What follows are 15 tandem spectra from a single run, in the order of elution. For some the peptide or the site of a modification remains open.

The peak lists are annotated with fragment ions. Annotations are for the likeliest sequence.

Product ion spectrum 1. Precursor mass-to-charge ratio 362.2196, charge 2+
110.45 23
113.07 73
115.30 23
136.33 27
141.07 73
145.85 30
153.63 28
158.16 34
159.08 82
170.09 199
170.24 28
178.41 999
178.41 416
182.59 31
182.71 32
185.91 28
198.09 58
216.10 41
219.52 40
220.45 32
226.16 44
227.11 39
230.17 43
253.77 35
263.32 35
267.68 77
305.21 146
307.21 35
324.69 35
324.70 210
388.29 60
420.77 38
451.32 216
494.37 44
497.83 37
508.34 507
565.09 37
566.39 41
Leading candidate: unidentified
Neutral mass: 722.425 Da

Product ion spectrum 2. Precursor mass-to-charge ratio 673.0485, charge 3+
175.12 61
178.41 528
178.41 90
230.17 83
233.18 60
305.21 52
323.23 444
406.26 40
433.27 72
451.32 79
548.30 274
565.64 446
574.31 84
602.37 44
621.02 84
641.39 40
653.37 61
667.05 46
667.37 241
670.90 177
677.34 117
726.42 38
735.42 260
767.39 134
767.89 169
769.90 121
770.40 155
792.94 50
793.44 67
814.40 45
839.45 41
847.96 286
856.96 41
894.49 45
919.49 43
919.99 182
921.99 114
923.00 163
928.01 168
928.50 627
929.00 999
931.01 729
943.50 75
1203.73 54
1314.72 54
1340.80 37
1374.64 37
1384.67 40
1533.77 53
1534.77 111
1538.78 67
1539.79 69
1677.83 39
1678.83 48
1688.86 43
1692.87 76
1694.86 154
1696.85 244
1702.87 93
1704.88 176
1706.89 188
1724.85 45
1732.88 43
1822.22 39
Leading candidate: unassigned
Neutral mass: 2016.124 Da

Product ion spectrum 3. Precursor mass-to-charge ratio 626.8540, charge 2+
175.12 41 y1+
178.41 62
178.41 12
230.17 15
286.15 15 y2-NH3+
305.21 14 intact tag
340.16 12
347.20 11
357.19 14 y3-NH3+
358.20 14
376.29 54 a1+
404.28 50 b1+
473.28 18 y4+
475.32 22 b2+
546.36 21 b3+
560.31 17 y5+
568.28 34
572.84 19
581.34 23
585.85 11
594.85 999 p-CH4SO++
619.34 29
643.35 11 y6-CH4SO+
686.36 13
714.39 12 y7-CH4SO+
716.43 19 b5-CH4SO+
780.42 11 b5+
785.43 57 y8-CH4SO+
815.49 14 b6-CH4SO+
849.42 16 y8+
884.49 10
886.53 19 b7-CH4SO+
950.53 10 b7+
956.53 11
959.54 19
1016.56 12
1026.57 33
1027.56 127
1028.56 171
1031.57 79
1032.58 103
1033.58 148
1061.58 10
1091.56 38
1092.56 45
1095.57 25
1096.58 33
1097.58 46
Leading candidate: (tmtpro)-VAAM(ox)SVAQR, probable
Calculated mass: 1251.6930 Da; Precursor error: +0.4 ppm; Matched intensity: 55%; Neutral mass: 1251.693 Da; Order not fixed by the main ion series: V6-A7

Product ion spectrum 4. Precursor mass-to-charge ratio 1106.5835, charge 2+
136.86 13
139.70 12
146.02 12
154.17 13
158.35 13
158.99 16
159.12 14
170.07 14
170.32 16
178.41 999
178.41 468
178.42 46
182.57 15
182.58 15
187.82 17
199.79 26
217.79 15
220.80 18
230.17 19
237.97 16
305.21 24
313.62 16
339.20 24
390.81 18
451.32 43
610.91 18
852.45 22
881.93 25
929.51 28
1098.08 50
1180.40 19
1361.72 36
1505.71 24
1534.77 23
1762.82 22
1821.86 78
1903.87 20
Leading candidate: no peptide assigned
Neutral mass: 2211.152 Da

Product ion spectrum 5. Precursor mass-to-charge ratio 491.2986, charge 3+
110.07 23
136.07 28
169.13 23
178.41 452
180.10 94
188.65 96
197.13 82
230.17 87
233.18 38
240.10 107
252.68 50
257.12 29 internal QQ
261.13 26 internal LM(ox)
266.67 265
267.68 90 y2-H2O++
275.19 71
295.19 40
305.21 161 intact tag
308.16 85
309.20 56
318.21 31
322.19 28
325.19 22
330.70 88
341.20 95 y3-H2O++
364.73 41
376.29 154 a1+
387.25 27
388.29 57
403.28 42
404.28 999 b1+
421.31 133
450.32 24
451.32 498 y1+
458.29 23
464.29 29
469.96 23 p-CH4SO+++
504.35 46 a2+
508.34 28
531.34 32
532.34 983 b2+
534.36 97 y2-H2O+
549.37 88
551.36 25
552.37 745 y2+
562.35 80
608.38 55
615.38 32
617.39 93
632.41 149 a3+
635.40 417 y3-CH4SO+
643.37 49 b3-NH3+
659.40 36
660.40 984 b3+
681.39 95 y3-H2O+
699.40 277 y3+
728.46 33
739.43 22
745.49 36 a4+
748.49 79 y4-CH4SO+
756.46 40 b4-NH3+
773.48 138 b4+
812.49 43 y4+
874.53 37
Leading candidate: (tmtpro)-VQQLM(ox)TK(tmtpro), secure
Calculated mass: 1470.8725 Da; Precursor error: +1.0 ppm; Matched intensity: 70%; Neutral mass: 1470.874 Da; Order not fixed by the main ion series: none

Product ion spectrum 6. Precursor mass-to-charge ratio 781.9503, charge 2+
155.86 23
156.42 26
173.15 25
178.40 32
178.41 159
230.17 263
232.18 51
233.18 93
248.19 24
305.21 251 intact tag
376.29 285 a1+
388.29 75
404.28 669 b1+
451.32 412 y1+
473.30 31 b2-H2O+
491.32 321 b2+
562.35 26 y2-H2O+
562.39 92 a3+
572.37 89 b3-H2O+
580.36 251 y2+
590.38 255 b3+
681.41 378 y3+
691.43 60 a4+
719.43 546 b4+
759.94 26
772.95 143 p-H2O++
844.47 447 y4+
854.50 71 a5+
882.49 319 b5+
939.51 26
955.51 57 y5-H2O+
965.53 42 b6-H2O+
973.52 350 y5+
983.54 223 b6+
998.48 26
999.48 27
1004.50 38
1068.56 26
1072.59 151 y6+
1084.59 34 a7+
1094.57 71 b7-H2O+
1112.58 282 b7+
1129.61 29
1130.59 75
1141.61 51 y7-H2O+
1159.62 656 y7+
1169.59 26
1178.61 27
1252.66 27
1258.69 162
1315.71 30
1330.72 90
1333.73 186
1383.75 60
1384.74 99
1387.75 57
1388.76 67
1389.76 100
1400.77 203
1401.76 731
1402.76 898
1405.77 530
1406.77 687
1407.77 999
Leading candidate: (tmtpro)-VSVEYTEK(tmtpro), secure
Calculated mass: 1561.8849 Da; Precursor error: +0.8 ppm; Matched intensity: 52%; Neutral mass: 1561.886 Da; Order not fixed by the main ion series: none

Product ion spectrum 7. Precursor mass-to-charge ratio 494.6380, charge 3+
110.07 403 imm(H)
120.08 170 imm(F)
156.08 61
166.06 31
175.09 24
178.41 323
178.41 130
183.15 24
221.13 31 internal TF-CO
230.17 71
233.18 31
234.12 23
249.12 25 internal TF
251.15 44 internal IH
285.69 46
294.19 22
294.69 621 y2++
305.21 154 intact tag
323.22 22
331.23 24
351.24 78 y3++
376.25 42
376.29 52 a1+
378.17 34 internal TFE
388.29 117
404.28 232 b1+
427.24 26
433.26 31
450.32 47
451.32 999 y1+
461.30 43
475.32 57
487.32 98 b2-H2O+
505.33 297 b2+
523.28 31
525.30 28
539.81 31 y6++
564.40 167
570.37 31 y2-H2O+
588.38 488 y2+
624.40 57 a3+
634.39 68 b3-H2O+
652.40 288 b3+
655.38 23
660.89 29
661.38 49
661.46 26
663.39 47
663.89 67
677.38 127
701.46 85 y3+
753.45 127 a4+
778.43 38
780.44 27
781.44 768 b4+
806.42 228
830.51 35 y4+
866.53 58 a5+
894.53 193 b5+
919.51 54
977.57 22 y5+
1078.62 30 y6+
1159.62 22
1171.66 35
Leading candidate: (tmtpro)-VTFEIHK(tmtpro), secure
Calculated mass: 1480.8899 Da; Precursor error: +1.5 ppm; Matched intensity: 72%; Neutral mass: 1480.892 Da; Order not fixed by the main ion series: none

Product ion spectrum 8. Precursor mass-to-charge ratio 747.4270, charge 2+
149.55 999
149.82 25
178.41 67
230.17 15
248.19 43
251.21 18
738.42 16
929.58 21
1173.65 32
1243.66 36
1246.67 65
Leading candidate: unidentified
Neutral mass: 1492.839 Da

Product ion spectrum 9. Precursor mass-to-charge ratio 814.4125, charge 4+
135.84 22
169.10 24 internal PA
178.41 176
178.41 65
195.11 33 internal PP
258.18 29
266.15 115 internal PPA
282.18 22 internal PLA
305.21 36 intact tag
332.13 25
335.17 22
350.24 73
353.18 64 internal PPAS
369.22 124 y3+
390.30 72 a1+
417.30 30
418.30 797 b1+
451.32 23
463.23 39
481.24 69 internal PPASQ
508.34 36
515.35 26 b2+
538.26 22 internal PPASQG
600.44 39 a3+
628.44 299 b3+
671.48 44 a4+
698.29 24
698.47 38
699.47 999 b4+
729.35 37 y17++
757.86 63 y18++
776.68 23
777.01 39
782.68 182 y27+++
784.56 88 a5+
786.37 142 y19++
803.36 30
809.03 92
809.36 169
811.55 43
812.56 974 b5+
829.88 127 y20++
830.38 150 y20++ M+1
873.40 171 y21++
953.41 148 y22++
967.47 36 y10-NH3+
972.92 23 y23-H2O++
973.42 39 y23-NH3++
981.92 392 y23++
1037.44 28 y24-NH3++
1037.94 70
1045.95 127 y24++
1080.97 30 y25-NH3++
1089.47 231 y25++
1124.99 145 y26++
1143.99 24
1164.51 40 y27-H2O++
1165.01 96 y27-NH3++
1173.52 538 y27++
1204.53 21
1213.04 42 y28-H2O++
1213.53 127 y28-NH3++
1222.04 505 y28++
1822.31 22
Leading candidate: (tmtpro)-LPLALPPASQGC(cam)SSGGGGGGSSAGGSGNSRPPR, secure
Calculated mass: 3253.6183 Da; Precursor error: +0.8 ppm; Matched intensity: 86%; Neutral mass: 3253.621 Da; Order not fixed by the main ion series: G17-R30, P31-R33

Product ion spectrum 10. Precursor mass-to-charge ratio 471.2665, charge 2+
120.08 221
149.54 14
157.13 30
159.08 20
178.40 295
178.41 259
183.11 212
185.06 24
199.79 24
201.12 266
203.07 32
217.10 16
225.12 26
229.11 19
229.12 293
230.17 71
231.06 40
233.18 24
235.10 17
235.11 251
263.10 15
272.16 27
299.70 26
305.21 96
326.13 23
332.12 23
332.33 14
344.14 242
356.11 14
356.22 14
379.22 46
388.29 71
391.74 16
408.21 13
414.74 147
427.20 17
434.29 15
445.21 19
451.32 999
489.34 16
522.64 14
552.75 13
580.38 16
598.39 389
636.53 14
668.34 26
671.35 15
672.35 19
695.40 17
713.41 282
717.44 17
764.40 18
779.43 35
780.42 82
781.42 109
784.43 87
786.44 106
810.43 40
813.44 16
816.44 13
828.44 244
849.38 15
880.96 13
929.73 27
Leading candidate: not identified
Neutral mass: 940.518 Da

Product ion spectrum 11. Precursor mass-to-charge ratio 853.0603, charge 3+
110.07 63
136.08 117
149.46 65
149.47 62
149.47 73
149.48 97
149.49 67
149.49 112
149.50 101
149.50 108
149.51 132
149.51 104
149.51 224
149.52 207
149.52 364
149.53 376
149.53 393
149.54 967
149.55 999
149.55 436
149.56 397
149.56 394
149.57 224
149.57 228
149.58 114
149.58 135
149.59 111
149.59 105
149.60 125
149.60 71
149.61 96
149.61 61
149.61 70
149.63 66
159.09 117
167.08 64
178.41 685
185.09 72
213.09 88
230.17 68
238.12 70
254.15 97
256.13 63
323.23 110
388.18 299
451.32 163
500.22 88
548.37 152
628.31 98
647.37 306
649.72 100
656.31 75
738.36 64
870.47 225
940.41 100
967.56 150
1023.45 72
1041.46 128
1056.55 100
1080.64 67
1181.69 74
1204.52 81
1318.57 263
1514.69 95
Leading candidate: none found
Neutral mass: 2556.159 Da

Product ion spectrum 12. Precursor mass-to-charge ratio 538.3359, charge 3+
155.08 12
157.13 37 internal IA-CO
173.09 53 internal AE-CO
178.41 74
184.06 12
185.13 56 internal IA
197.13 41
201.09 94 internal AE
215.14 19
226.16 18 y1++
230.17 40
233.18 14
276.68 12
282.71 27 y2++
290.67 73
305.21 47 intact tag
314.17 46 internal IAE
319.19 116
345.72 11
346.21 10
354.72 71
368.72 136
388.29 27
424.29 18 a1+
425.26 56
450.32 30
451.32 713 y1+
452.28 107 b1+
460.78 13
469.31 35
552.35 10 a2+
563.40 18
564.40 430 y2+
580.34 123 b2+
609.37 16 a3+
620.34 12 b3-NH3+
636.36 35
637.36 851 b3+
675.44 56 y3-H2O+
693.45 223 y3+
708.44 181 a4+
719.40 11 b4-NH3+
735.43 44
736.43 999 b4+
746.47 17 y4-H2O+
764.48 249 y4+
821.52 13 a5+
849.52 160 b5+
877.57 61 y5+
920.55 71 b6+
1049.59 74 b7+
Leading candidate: (tmtpro)-FQGVIAELK(tmtpro), secure
Calculated mass: 1611.9845 Da; Precursor error: +0.8 ppm; Matched intensity: 84%; Neutral mass: 1611.986 Da; Order not fixed by the main ion series: none

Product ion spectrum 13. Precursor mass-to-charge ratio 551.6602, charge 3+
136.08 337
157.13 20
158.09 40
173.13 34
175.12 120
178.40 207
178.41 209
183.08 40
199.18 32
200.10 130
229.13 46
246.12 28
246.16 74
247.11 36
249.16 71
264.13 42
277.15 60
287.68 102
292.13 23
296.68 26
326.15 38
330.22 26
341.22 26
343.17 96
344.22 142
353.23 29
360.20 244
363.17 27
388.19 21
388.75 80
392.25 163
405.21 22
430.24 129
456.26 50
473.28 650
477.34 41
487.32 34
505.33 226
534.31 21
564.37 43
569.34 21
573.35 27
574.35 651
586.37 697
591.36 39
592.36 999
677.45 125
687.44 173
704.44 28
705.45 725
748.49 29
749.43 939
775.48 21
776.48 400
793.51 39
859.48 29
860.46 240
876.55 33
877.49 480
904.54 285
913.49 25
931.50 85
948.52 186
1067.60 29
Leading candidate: unknown
Neutral mass: 1651.959 Da

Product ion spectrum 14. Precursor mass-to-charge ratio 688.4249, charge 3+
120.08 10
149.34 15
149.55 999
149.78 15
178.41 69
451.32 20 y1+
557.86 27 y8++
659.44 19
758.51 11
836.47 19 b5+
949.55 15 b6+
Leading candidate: (tmtpro)-TSLETLPPGSVLLK(tmtpro), uncertain
Neutral mass: 2062.253 Da

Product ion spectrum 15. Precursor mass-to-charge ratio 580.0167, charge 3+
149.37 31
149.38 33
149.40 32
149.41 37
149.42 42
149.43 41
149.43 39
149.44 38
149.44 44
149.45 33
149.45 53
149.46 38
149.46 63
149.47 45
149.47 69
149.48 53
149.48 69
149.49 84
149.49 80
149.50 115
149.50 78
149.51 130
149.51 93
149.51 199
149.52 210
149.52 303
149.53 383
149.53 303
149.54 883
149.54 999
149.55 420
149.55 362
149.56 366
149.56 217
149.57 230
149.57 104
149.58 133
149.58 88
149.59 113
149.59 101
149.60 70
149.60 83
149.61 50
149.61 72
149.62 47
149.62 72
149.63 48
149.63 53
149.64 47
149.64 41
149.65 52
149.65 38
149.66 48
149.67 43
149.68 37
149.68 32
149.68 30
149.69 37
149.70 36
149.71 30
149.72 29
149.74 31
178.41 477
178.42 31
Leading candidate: no confident match
Neutral mass: 1737.028 Da

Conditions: The sample comes from Homo sapiens. Digest: trypsin. Tandem mass spectra were obtained on Orbitrap Fusion Lumos by means of HCD fragmentation.